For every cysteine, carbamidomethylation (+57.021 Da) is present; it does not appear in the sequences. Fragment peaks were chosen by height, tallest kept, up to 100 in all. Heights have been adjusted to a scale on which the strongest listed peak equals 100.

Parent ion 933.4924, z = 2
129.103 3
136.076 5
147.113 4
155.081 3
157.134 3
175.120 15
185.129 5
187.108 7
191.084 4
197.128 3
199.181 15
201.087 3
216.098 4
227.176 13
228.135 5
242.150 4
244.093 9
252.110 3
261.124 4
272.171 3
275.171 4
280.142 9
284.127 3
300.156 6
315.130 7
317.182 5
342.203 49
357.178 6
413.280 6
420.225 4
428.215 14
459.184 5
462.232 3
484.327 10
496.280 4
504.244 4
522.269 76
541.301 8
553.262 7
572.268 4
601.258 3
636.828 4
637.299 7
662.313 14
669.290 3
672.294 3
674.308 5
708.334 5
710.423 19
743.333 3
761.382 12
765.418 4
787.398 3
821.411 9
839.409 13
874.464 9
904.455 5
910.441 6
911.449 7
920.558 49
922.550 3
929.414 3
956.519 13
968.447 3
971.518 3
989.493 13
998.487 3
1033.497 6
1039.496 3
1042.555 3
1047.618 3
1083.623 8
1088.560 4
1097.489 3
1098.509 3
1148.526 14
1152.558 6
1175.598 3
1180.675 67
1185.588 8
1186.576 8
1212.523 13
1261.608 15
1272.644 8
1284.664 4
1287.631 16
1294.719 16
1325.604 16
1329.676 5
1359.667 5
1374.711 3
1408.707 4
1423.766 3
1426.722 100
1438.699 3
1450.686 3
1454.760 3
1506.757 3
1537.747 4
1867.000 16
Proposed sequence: LNTNENPYPLPEPLVR, probability 99%
Mods: none; Chemical formula: C84H132N22O26; Monoisotopic mass: 1864.9683 Da; Explained intensity: 22%; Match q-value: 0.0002; Protein: Histidinol-phosphate aminotransferase (hisC, A0ABY3Z8B8); Location: 30-45; Observed mass: 1864.970 Da; Order taken from the database: L1-N2, T3-N4, P9-L10, P11-E12, P13-V15
Annotated peaks: 175.120 y1 | 484.327 y4 | 710.423 y6 | 920.558 y8 | 1083.623 y9 | 1180.675 y10 | 1294.719 y11 | 1423.766 y12 | 228.135 b2 | 572.268 b5 | 669.290 b6-17 | 459.184 internal NTNE | 136.076 immonium Y

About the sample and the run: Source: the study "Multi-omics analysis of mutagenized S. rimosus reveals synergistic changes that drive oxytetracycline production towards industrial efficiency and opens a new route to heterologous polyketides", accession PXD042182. Sample: Streptomyces rimosus subsp. rimosus. Recorded for this sample: material: cells. The protein sample was treated with trypsin for digestion. Acquired on Q Exactive HF. The peak lists were processed by MaxQuant, which moves fragments of known charge to their 1+ m/z.